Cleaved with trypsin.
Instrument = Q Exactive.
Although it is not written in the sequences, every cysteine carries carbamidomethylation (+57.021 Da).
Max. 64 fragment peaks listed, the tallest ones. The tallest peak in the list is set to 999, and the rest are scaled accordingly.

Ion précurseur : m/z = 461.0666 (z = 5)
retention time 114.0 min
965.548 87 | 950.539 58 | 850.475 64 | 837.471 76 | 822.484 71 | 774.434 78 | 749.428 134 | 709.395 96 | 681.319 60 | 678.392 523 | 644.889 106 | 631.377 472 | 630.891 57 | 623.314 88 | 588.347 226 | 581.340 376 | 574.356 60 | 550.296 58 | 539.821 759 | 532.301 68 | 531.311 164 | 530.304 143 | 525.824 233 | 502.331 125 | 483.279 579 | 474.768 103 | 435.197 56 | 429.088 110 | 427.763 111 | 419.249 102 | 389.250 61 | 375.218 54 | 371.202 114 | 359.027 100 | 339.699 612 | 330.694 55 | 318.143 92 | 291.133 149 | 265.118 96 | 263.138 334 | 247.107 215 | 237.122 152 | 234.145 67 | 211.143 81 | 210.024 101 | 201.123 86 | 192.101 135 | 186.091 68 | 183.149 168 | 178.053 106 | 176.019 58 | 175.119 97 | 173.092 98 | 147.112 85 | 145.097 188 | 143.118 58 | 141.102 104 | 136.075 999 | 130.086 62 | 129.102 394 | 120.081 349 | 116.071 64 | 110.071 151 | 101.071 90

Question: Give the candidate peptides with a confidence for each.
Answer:
1. KQLVRPDQLPIYTAPPLHSK [0.99]

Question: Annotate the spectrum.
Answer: 101.071 -> Imm-Q, 110.071 -> Imm-H, 120.081 -> b2-H2O++, 129.102 -> y1-H2O+, 130.086 -> y1-NH3+, 136.075 -> Imm-Y, 145.097 -> int(TA-CO), 147.112 -> y1+, 173.092 -> int(TA), 183.149 -> int(LP-CO), 211.143 -> int(LP), 234.145 -> y2+, 237.122 -> int(YT-CO), 247.107 -> int(YT-H2O), 265.118 -> int(YT), 330.694 -> y6-H2O++, 339.699 -> y6++, 371.202 -> y3+, 375.218 -> y7++, 419.249 -> b7++, 474.768 -> b8-NH3++, 483.279 -> b8++, 531.311 -> b9-NH3++, 539.821 -> b9++, 581.340 -> y5+, 588.347 -> b10++, 644.889 -> b11++, 678.392 -> y6+, 749.428 -> y7+, 850.475 -> y8+, 965.548 -> b8+

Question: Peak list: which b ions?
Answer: b7, b8, b9, b10 and b11.

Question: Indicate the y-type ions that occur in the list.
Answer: y1, y2, y3, y5, y6, y7 and y8.

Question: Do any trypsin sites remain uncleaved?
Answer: Cleavage did not occur after K1; the total is 1.